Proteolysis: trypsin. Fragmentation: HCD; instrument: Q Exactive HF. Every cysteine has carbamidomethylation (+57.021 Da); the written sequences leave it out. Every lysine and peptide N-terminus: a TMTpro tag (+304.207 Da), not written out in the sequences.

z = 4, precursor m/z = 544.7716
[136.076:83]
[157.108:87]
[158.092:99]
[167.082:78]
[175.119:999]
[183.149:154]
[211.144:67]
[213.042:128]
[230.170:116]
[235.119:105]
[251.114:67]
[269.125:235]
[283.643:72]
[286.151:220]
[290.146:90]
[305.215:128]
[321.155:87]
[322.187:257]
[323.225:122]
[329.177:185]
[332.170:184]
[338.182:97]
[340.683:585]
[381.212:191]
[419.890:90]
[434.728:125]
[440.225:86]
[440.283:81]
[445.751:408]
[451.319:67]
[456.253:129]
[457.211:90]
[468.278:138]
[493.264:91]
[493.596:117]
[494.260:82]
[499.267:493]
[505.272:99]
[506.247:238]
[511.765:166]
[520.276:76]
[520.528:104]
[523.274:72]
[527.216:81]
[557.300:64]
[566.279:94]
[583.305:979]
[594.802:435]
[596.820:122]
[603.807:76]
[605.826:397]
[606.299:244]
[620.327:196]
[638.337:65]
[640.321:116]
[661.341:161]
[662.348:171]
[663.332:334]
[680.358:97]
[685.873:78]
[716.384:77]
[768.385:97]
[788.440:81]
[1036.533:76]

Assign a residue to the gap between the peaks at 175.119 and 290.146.
Delta = 115.027; match: aspartate (D) (residue mass 115.027).

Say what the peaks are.
175.119 -> y(1); 290.146 -> y(2); 680.358 -> y(5); 340.683 -> y(5)(2+); 445.751 -> y(7)(2+); 468.278 -> b(1); 583.305 -> b(2); 434.728 -> b(4)(2+); 511.765 -> b(6)(2+); 157.108 -> y(1)-18; 158.092 -> y(1)-17; 566.279 -> y(4)-17; 283.643 -> y(4)-17(2+); 662.348 -> y(5)-18; 663.332 -> y(5)-17; 332.170 -> y(5)-17(2+); 557.300 -> y(10)-98(2+); 605.826 -> y(11)-98(2+); 594.802 -> b(8)-98(2+); 440.283 -> a(1); 520.276 -> parent-98(4+); 183.149 -> internal PL-28; 211.144 -> internal PL; 235.119 -> internal PH; 286.151 -> internal ER; 440.225 -> internal ERPG; 506.247 -> internal PHRD; 716.384 -> internal PLPHRD; 136.076 -> immonium Y; 305.215 -> cleaved tag; 520.528 -> parent-98(4+) M+1

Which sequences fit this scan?
YDERPGPS(ph)PLPHRDR
Confidence: very strong
Alternatives: none

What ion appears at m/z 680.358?
That peak, m/z 680.358, is y(5): the last 5 residues (PHRDR), charge 1+.

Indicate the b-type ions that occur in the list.
b1, b2, b4 and b6.

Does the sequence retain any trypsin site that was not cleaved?
1 missed: after R13.